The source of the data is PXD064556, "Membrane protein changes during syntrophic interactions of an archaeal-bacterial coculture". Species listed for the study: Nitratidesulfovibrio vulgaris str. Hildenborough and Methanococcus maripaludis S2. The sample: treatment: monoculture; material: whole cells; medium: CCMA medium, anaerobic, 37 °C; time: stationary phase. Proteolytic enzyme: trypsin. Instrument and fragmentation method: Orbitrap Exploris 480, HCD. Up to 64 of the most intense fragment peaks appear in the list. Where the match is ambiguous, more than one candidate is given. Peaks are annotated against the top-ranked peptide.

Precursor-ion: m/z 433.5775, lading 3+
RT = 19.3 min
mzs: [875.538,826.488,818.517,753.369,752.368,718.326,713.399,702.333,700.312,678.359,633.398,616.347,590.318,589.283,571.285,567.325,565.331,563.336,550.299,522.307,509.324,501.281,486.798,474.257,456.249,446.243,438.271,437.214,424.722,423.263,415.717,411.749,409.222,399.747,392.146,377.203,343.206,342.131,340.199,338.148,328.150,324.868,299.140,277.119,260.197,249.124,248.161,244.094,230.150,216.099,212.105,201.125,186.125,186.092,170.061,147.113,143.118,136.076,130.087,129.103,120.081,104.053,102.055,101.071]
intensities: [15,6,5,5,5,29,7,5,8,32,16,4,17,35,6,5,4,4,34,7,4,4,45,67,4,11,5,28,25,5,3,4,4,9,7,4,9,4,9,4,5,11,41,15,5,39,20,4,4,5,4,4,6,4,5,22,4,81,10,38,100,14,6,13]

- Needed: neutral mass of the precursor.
  1297.711 Da, found by subtracting 1.00728 from the m/z and multiplying the difference by 3.

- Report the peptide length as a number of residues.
  Length: 11 residues.

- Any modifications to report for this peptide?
  No, none.

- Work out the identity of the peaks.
  147.11 = y1+ +K, 260.20 = y2+ +I, 423.26 = y3+ +Y, 633.40 = y5+ +PI, 818.52 = y7+ +GK, 875.54 = y8+ +G, 438.27 = y8++, 486.80 = y9++ +P, 324.87 = y9+++, 129.10 = y1-H2O+, 130.09 = y1-NH3+, 299.14 = a2+, 212.11 = internal PGG, 340.20 = internal PGGK, 136.08 = imm Y

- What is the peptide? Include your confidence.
  YYPGGKPIYIK
Posterior probability: 99%
Next best: none close